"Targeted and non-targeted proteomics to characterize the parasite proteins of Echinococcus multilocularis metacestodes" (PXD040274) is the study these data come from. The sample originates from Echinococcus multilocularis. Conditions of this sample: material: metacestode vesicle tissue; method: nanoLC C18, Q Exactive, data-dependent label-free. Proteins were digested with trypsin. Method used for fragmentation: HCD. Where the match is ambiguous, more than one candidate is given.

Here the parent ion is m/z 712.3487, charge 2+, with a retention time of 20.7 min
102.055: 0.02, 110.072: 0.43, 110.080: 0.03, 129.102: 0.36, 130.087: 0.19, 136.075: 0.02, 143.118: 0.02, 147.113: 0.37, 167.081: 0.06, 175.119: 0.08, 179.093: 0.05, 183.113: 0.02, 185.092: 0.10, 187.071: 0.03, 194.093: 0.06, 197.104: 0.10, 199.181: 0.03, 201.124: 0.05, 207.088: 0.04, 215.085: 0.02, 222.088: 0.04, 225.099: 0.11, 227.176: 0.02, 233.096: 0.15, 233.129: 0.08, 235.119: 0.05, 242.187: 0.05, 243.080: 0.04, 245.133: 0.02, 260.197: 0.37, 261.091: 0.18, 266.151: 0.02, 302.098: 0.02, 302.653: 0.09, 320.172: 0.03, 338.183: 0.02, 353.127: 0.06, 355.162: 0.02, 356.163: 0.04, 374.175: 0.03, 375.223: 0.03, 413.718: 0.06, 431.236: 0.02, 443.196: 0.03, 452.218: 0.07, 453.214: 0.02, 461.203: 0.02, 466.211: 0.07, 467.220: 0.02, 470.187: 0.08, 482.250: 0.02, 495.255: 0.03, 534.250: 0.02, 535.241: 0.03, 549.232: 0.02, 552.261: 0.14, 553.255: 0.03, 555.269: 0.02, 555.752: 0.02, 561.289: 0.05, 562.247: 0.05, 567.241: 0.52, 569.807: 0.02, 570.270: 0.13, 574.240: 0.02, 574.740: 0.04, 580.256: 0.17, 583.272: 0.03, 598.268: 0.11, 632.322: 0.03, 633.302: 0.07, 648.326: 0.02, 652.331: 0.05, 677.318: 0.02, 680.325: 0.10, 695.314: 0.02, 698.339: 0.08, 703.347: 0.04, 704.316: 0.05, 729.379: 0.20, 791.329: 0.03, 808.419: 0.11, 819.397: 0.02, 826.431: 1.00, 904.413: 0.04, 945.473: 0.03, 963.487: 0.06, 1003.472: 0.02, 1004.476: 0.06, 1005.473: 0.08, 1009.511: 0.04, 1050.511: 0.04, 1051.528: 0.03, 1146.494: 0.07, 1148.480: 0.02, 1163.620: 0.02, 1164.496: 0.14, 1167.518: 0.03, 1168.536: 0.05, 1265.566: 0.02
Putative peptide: EMLSHPPAGEDIK [99%]
PTMs: none | Theoretical neutral mass: 1422.6813 Da | Precursor error: +1.1 ppm | Bond coverage: 10 of 12 | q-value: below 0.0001 | Protein match: ATP synthase subunit gamma, mitochondrial (EmuJ_000115600, A0A087VYT8) | Protein positions: 115-127 | Organism: Echinococcus multilocularis | Precursor neutral mass: 1422.683 Da
Annotated peaks: y8 at 826.431, int(PPAGED) at 567.241, H immonium at 110.072, y2 at 260.197, y1 at 147.113, y1-H2O at 129.102, y7 at 729.379, y1-NH3 at 130.087, b2 at 261.091, b5-H2O at 580.256, a2 at 233.096, b11 at 1164.496, a5 at 570.270, y8-H2O at 808.419, b5 at 598.268, int(SH) at 225.099, int(SH-CO) at 197.104, int(PAGED) at 470.187, b11-H2O at 1146.494, y8++ at 413.718, y9 at 963.487, y5 at 561.289, int(LS) at 201.124, int(HP) at 235.119, y2-H2O at 242.187, y10 at 1050.511, b3-H2O at 356.163, int(SH-H2O) at 207.088, b2-H2O at 243.080, precursor-H2O++ at 703.347, y6 at 632.322, int(LSH-H2O) at 320.172, y3 at 375.223, b4-H2O at 443.196, int(GE) at 187.071, b3 at 374.175, int(PAGEDI) at 583.272, y9-H2O at 945.473, int(PAGE) at 355.162, int(ML) at 245.133, int(LSH) at 338.183, a1 at 102.055, int(LS-H2O) at 183.113, b6 at 695.314, y11 at 1163.620, y9++ at 482.250, b4 at 461.203, int(PPA) at 266.151, b6-H2O at 677.318, int(GED) at 302.098